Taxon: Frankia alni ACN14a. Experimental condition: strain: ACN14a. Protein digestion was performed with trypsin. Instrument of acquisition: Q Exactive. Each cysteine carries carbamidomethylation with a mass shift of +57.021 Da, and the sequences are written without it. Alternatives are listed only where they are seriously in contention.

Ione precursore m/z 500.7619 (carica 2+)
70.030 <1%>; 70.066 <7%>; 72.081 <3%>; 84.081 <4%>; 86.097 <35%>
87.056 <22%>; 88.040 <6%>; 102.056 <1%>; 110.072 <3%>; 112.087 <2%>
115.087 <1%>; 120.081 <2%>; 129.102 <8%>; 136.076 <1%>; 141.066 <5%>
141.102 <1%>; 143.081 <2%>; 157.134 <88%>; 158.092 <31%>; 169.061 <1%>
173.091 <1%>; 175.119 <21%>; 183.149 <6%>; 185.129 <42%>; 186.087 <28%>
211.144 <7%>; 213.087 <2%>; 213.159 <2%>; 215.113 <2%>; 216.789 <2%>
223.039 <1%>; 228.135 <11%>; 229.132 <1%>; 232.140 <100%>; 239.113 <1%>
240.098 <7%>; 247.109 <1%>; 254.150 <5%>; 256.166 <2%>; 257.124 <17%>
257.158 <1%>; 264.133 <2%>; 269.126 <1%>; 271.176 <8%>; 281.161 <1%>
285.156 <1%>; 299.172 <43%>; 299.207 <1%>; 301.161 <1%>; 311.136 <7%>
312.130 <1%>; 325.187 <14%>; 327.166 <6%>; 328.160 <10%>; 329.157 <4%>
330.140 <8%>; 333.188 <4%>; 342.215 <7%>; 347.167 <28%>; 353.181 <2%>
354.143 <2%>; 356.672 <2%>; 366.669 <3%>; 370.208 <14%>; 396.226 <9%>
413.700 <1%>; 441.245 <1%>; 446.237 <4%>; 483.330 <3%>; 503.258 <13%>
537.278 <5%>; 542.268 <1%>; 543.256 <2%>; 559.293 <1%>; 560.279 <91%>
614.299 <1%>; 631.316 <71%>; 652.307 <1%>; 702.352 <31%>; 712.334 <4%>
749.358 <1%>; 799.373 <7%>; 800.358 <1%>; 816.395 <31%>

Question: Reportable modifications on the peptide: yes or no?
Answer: The answer is no.

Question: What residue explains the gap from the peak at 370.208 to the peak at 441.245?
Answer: They sit 71.037 apart, and that matches alanine (A) (residue mass 71.037).

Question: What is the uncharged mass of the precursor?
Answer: A neutral mass of 999.509 Da follows from (m/z − 1.00728) × 2.

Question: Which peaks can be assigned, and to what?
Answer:
y1+ 175.119
y5+ 560.279
y6+ 631.316
b2+ 257.124
b3+ 370.208
b4+ 441.245
y1-NH3+ 158.092
y5-H2O+ 542.268
y5-NH3+ 543.256
b2-H2O+ 239.113
b2-NH3+ 240.098
b3-NH3+ 353.181
a2+ 229.132
a3+ 342.215
imm(L/I) 86.097
imm(D) 88.040
imm(R-NH3) 112.087

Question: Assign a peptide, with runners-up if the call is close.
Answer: QQIADQAAR (95%)

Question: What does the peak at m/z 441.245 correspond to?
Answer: The identity of the m/z 441.245 peak is b4+: the first 4 residues (QQIA), charge 1+.

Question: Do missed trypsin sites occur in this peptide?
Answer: There are none.

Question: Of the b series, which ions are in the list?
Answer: b2, b3 and b4.

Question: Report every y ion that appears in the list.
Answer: y1, y5 and y6.